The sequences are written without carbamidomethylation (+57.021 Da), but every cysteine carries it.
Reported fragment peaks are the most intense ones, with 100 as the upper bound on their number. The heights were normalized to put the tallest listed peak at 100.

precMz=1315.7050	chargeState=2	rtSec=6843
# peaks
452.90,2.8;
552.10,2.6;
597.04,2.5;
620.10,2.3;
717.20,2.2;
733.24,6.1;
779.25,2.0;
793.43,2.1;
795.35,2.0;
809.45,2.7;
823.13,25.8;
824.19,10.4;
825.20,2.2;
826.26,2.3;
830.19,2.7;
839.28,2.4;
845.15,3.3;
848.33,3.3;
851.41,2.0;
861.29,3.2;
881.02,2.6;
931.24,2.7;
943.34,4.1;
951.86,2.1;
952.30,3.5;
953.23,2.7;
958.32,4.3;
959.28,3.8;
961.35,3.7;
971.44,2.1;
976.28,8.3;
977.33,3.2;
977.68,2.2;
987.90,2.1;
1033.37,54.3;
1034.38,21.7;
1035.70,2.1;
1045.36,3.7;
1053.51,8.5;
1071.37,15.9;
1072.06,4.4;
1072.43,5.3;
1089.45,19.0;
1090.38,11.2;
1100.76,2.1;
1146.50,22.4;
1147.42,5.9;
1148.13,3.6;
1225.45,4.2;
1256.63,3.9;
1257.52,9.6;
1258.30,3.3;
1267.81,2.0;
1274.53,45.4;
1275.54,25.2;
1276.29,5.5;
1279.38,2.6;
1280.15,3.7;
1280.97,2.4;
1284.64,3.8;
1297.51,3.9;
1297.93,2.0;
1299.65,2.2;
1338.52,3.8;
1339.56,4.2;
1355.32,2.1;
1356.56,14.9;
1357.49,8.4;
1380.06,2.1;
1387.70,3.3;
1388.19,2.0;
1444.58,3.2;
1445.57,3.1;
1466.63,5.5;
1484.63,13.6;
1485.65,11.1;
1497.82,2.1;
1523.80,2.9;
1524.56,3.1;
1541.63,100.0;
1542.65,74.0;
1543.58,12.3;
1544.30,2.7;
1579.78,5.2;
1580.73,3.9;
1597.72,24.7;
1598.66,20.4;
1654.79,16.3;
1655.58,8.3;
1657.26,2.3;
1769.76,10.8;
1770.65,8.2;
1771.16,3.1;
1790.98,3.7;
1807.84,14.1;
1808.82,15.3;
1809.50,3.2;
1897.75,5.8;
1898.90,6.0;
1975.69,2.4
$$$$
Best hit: LYTELLQDLPGIQLPLPETSYAR
Posterior probability: 0.99
PTMs: none
Monoisotopic mass: 2629.4003 Da
Precursor mass error: -1.9 ppm
Bond coverage: 12 of 22
Protein match: Aminotransferase DegT (BMW22_17565, A0A1L3ZC41)
Assigned peaks:
y5: 597.04
b5: 620.10
b6: 733.24
y7: 823.13
y7 M+1: 824.19
b7: 861.29
b8-H2O: 958.32
b8: 976.28
b8 M+1: 977.33
y9: 1033.37
y9 M+1: 1034.38
y19-H2O++: 1053.51
b9-H2O: 1071.37
b9: 1089.45
b9 M+1: 1090.38
y10: 1146.50
y10 M+1: 1147.42
b11-H2O: 1225.45
y11-NH3: 1257.52
y11: 1274.53
y11 M+1: 1275.54
b12-H2O: 1338.52
b12-NH3: 1339.56
b12: 1356.56
b12 M+1: 1357.49
y12: 1387.70
y13: 1444.58
y13 M+1: 1445.57
b13-H2O: 1466.63
b13: 1484.63
b13 M+1: 1485.65
y14-NH3: 1524.56
y14: 1541.63
y14 M+1: 1542.65
b14-H2O: 1579.78
b14: 1597.72
b14 M+1: 1598.66
y15: 1654.79
y16: 1769.76
y16 M+1: 1770.65
b16: 1807.84
b16 M+1: 1808.82
y17: 1897.75
y17 M+1: 1898.90

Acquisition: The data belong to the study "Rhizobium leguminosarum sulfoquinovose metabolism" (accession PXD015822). The sample under study is from Rhizobium cf. leguminosarum. Sample details: material: whole cell lysate; treatment: sulfoquinovose. Protease used: trypsin. Instrument = LTQ Orbitrap Elite; fragmentation = CID. Fragments were measured at unit resolution, so match them within 0.5 m/z.